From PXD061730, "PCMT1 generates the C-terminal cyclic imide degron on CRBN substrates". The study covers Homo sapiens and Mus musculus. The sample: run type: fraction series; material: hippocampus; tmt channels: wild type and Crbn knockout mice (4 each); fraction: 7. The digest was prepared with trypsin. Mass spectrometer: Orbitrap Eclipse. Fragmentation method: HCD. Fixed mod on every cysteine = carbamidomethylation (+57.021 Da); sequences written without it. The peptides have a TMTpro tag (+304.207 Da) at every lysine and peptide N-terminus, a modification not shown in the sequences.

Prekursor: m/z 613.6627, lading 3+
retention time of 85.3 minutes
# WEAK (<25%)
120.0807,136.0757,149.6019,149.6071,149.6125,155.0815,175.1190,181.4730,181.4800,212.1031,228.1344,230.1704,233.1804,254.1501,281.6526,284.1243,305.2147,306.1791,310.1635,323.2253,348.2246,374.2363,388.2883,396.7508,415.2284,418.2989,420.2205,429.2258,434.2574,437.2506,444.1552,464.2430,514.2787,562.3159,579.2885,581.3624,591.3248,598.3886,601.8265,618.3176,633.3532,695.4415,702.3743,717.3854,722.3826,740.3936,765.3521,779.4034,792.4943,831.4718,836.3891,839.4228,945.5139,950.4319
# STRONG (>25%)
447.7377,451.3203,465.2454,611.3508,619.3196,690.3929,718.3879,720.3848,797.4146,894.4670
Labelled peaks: 451.3203 is y1, 598.3886 is y2, 695.4415 is y3, 348.2246 is y3^2, 792.4943 is y4, 396.7508 is y4^2, 465.2454 is b1, 579.2885 is b2, 765.3521 is b4, 836.3891 is b5, 950.4319 is b6, 581.3624 is y2-NH3, 437.2506 is a1, 120.0807 is imm F, 305.2147 is tag ion
Sequence: CNADANPPPFK
ID confidence: 0.99
PTMs: only the fixed ones
Share of listed intensity explained: 30%
Bonds covered: 9 of 10
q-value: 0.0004
Stretches of unproven order: A3-D4